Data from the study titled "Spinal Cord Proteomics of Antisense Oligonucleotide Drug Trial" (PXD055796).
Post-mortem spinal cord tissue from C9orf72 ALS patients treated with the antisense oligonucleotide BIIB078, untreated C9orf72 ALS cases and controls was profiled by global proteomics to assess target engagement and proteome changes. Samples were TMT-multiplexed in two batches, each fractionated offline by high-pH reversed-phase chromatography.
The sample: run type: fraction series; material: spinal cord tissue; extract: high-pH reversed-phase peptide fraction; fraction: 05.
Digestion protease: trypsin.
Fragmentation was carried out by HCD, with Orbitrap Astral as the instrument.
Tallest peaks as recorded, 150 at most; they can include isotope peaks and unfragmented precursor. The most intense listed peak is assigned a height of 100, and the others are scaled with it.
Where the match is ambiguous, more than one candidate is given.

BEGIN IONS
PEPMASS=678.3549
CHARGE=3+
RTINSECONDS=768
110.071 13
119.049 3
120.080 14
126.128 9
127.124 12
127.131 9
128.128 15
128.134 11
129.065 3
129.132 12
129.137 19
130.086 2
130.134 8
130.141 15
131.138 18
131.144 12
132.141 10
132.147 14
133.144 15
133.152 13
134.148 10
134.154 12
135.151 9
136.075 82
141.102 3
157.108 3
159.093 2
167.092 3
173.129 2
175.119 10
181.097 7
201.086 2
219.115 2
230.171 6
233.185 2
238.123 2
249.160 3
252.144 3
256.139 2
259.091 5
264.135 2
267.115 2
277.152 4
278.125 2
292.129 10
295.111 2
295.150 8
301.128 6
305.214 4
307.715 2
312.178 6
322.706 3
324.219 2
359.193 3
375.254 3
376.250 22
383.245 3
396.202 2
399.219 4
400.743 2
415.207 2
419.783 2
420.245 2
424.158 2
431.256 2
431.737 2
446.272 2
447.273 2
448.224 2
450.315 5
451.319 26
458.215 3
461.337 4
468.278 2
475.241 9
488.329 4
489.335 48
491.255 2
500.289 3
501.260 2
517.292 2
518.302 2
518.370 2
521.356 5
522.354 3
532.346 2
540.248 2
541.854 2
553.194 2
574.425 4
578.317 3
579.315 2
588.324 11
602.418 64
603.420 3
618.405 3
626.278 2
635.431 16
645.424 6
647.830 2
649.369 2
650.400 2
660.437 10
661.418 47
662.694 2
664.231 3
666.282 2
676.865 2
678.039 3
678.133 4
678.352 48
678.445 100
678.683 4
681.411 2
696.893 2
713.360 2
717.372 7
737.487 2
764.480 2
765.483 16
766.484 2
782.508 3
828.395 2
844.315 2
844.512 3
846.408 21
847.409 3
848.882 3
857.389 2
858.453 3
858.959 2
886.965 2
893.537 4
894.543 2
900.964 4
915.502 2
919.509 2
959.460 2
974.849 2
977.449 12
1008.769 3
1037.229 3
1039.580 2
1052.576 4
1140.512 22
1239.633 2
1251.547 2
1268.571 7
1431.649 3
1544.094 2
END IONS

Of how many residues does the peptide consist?
Its length is 13 residues.

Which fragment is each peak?
175.119 y1, 312.178 y2, 475.241 y3, 238.123 y3²⁺, 588.324 y4, 717.372 y5, 846.408 y6, 977.449 y7, 1140.512 y8, 1268.571 y9, 376.250 b1, 489.335 b2, 602.418 b3, 765.483 b4, 893.537 b5, 157.108 y1-H2O, 295.150 y2-NH3, 458.215 y3-NH3, 828.395 y6-H2O, 1251.547 y9-NH3, 626.278 y9-NH3²⁺, 1039.580 b6-NH3, 461.337 a2, 574.425 a3, 737.487 a4, 678.352 precursor³⁺, 249.160 int IY-CO, 259.091 int EE, 264.135 int YQ-CO, 267.115 int YM-CO, 277.152 int IY, 292.129 int YQ, 295.111 int YM, 301.128 int YH, 553.194 int YMEE, 110.071 imm. H, 136.075 imm. Y, 305.214 cleaved tag, 126.128 tag reporter, 127.124 tag reporter, 127.131 tag reporter, 128.128 tag reporter, 128.134 tag reporter, 129.132 tag reporter, 129.137 tag reporter, 130.134 tag reporter, 130.141 tag reporter, 131.138 tag reporter, 131.144 tag reporter, 132.141 tag reporter, 132.147 tag reporter, 133.144 tag reporter, 133.152 tag reporter, 134.148 tag reporter, 134.154 tag reporter, 135.151 tag reporter, 603.420 b3 isotope, 678.683 precursor³⁺ isotope, 766.484 b4 isotope, 847.409 y6 isotope, 894.543 b5 isotope

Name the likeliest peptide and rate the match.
{"(tmtpro)-AIIYQYMEEIYHR": 0.99}